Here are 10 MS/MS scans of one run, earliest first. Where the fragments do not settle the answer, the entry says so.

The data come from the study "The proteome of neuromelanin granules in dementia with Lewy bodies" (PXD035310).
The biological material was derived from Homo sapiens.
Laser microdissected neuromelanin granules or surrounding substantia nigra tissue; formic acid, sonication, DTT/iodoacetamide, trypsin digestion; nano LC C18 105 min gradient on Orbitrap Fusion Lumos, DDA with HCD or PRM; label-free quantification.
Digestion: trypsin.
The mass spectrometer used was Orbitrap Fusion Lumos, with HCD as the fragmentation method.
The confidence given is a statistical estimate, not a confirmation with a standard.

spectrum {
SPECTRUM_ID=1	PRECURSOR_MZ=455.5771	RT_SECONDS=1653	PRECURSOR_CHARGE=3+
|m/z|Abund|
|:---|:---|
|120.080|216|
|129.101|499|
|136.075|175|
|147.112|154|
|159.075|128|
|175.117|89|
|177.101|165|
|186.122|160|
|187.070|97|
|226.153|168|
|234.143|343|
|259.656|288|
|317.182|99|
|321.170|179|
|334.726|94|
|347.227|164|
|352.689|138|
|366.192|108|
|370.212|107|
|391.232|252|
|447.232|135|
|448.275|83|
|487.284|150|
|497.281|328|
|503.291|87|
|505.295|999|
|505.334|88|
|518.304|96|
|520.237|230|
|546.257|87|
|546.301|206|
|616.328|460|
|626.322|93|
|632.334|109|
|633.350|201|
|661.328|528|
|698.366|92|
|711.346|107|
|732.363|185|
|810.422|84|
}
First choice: [Carbamidomethyl]-GFKGVDAQGTLSK
Assignment confidence: leaning, 70%
Could also be: other, doubtful, 30%
Assigned peaks: 505.295 y5; 661.328 b6; 129.101 y1-H2O; 616.328 y6-NH3; 234.143 y2; 120.080 imm(F); 546.301 b5; 633.350 y6; 732.363 b7; 347.227 y3; 186.122 internal-KG; 147.112 y1; 487.284 y5-H2O; 447.232 b4; 159.075 internal-GT; 317.182 y6++; 187.070 internal-DA; 518.304 a5; 448.275 y4

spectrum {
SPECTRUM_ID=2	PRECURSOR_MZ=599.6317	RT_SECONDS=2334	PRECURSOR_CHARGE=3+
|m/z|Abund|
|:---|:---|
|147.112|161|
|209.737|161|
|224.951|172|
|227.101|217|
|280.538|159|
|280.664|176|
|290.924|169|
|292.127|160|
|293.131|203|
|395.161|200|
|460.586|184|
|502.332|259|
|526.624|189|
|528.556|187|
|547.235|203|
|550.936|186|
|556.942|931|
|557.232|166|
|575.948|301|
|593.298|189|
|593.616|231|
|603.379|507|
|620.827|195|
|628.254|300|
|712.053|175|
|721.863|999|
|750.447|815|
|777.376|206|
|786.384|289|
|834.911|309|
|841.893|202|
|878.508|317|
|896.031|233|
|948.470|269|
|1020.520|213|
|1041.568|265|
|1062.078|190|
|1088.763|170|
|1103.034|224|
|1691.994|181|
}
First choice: AGPESDAQYQFTGIK[Carbamidomethyl]K
Assignment confidence: leaning, 70%
Could also be: other, doubtful, 30%
Assigned peaks: 721.863 y12++; 556.942 y14+++; 750.447 y6; 603.379 y5; 878.508 y7; 834.911 y14++; 575.948 y15+++; 628.254 b7; 786.384 y13++; 1041.568 y8; 502.332 y4; 227.101 internal-PE; 777.376 y13-H2O++; 147.112 y1; 292.127 internal-QY

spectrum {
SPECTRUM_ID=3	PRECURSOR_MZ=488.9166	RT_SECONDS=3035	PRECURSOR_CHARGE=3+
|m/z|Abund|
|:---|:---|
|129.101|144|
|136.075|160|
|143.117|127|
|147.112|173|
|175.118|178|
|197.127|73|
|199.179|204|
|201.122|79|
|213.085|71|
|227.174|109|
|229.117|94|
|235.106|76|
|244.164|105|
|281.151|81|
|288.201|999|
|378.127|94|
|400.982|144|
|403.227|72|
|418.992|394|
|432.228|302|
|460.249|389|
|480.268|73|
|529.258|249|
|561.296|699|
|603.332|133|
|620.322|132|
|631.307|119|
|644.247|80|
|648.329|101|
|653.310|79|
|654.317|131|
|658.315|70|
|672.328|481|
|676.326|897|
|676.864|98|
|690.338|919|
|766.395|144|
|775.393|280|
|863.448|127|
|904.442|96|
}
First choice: KLDD[Carbamidomethyl]FVETGDIR
Assignment confidence: doubtful, 25%
Could also be: KLD[Carbamidomethyl]DFVETGDIR, doubtful, 25%; [Carbamidomethyl]-KLDDFVETGDIR, doubtful, 10%; other, tentative, 40%
The peaks do not settle the modification site.
Assigned peaks for the leading candidate: 288.201 y2; 690.338 y6; 676.326 b5; 561.296 y5; 672.328 y6-H2O; 460.249 y4; 775.393 b6; 529.258 b4; 175.118 y1; 648.329 a5; 904.442 b7; 229.117 internal-LD; 281.151 y5++; 201.122 internal-LD-CO; 403.227 y3; 658.315 b5-H2O

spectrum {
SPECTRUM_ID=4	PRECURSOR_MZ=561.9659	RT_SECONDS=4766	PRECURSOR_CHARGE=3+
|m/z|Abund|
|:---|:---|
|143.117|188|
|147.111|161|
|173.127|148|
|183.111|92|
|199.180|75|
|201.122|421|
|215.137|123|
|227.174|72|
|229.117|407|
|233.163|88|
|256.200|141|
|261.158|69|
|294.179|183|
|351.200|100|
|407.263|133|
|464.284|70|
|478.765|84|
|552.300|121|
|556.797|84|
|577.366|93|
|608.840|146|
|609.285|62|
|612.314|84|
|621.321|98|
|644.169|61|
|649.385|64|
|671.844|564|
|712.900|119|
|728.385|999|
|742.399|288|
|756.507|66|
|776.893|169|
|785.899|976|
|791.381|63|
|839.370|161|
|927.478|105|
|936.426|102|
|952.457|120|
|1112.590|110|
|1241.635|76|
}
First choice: LDLTEK[Carbamidomethyl]DYEILFK
Assignment confidence: fairly confident, 85%
Could also be: other, doubtful, 15%
Modifications: carbamidomethylation on K6
Calculated mass: 1682.8767 Da
Explained intensity: 69%
Cleavages seen: 10 of 12
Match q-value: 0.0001
Source protein: Gamma-glutamyl hydrolase (GGH, Q92820)
Taxon: Homo sapiens
Order not fixed by the main ion series: D7-Y8, E9-I10
Assigned peaks: 728.385 y11++; 785.899 y12++; 671.844 y10++; 201.122 a2; 229.117 b2; 294.179 y2; 776.893 y12-H2O++; 147.111 y1; 407.263 y3; 215.137 internal-LT; 1112.590 y8; 927.478 y7; 621.321 y9++; 233.163 internal-LF-CO; 556.797 y8++; 612.314 y9-H2O++; 1241.635 y9; 199.180 internal-IL-CO; 227.174 internal-IL; 261.158 internal-LF; 649.385 y5

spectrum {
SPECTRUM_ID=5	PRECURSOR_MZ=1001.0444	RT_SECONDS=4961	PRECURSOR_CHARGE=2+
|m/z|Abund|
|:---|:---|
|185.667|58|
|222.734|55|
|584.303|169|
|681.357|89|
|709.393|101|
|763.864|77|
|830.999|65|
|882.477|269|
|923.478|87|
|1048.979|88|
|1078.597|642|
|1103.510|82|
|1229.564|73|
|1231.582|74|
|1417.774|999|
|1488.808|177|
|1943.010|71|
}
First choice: GIVN[Deamidated]GAAPELPVPTGGPAVGAR
Assignment confidence: tentative, 55%
Could also be: other, tentative, 45%
Assigned peaks: 1417.774 y15; 1078.597 y12; 882.477 y10; 1488.808 y16; 584.303 b7; 709.393 y15++; 681.357 b8; 923.478 b10

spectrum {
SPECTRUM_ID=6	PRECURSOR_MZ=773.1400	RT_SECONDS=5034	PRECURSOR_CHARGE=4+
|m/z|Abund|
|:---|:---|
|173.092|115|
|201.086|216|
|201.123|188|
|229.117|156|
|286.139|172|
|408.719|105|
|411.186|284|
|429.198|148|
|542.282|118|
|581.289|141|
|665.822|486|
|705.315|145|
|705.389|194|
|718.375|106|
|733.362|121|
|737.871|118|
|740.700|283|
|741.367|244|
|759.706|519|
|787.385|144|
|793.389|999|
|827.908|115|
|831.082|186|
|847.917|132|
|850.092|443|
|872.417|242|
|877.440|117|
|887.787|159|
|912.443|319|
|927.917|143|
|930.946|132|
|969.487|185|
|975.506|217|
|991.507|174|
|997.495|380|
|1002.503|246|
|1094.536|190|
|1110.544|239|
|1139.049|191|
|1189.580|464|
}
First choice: EALDLGITGPEGIEISRPEELEAEATH[Carbamidomethyl]R
Assignment confidence: doubtful, 30%
Could also be: EALDLGITGPEGIEISRPEELEAE[Carbamidomethyl]ATHR, doubtful, 10%; other, tentative, 60%
The peaks do not settle the modification site.
Assigned peaks for the leading candidate: 793.389 y21+++; 759.706 y20+++; 1189.580 y21++; 850.092 y23+++; 997.495 y17++; 912.443 y15++; 411.186 b4-H2O; 740.700 y19+++; 741.367 y6; 1110.544 y19++; 201.086 b2; 1139.049 y20++; 201.123 internal-IS; 831.082 y22+++; 286.139 internal-DLG; 887.787 y24+++; 229.117 internal-LD; 429.198 b4; 581.289 b6-H2O; 847.917 y14++; 542.282 b5; 173.092 a2

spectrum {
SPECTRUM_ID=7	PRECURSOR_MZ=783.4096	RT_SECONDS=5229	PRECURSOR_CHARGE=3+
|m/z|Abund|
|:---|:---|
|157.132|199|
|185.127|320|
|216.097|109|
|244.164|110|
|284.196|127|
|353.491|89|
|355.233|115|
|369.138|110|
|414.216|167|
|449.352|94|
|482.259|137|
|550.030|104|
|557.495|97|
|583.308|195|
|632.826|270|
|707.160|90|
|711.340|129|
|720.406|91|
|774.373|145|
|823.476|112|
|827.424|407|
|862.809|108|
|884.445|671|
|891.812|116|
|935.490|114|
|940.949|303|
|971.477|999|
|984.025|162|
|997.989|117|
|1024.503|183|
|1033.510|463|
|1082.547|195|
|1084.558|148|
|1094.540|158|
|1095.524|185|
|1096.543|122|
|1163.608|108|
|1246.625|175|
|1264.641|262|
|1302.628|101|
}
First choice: ALVAIGTH[Carbamidomethyl]DLDTLSGPFTYTAK
Assignment confidence: tentative, 55%
Could also be: ALVAIGTHD[Carbamidomethyl]LDTLSGPFTYTAK, doubtful, 15%; other, doubtful, 30%
The peaks do not settle the modification site.
Assigned peaks for the leading candidate: 971.477 y9; 884.445 y8; 827.424 y7; 185.127 b2; 940.949 y17++; 632.826 b12++; 1264.641 b12; 157.132 a2; 1082.547 y20++; 583.308 y5; 1024.503 y19-NH3++; 1246.625 b12-H2O; 414.216 y7++; 1084.558 y10; 482.259 y4; 284.196 b3; 355.233 b4; 935.490 b9; 1163.608 b11

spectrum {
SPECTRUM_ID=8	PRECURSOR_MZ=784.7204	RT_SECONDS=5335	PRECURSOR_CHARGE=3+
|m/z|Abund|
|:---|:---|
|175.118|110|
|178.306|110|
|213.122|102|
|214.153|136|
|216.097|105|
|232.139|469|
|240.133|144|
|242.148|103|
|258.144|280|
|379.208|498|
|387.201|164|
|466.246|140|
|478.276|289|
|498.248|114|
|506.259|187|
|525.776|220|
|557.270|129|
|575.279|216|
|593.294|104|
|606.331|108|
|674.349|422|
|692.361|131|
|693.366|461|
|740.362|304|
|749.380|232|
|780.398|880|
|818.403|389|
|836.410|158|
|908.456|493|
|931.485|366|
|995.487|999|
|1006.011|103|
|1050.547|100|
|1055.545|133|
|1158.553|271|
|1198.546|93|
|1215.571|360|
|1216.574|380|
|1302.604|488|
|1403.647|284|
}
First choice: [Carbamidomethyl]-LSFTSVGSITSGYSQSSQVFGR
Assignment confidence: leaning, 70%
Could also be: other, doubtful, 30%
Assigned peaks: 995.487 y9; 780.398 y7; 379.208 y3; 908.456 y8; 1302.604 y12; 232.139 y2; 693.366 y6; 674.349 b6-H2O; 818.403 b8-H2O; 1216.574 y11 M+1; 931.485 b9-H2O; 1215.571 y11; 478.276 y4; 1403.647 y13; 258.144 b2; 1158.553 y10; 749.380 b7; 575.279 b5-H2O; 506.259 b4; 387.201 b3-H2O; 836.410 b8; 240.133 b2-H2O; 692.361 b6; 498.248 y9++; 175.118 y1; 606.331 y5; 216.097 internal-SQ; 593.294 b5; 1050.547 b10; 1198.546 y11-NH3

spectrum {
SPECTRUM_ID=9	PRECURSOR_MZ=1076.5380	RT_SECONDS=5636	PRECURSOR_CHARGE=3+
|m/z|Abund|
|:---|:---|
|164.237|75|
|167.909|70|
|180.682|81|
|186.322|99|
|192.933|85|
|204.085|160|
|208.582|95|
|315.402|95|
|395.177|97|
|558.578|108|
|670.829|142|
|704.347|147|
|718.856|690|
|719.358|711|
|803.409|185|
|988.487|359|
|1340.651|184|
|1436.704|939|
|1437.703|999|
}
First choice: VLSSSGSEAAVPSVC[Carbamidomethyl]FLVPPPN[Deamidated]QEAQEAVTR
Assignment confidence: tentative, 40%
Could also be: VLSSSGSEAAVPSVC[Carbamidomethyl]FLVPPPNQ[Deamidated]EAQEAVTR, doubtful, 10%; VLSSSGSEAAVPSVC[Carbamidomethyl]FLVPPPNQEAQ[Deamidated]EAVTR, doubtful, 10%; other, tentative, 40%
The peaks do not settle the modification site.
Assigned peaks for the leading candidate: 1437.703 y13; 719.358 y13++; 1340.651 y12; 704.347 internal-PSVC[Carbamidomethyl]FL; 670.829 y12++

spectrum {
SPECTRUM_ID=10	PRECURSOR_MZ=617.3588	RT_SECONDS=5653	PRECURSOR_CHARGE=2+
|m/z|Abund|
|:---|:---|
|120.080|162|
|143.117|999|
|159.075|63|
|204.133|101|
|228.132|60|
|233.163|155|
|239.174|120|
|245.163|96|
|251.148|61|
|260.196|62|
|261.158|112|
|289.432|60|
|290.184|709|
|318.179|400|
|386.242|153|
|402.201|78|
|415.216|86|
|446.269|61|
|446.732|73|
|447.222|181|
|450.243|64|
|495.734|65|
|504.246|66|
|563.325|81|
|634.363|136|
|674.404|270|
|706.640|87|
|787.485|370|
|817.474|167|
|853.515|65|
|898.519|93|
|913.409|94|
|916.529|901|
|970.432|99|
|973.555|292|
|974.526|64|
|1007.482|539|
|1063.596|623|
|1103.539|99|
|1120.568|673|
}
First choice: [Carbamidomethyl]-LFEISDIVIK
Assignment confidence: leaning, 75%
Could also be: other, doubtful, 25%
Assigned peaks: 143.117 a1; 916.529 y8; 290.184 a2; 1063.596 y9; 318.179 b2; 787.485 y7; 674.404 y6; 447.222 b3; 120.080 imm(F); 898.519 y8-H2O; 415.216 internal-SDIV; 260.196 y2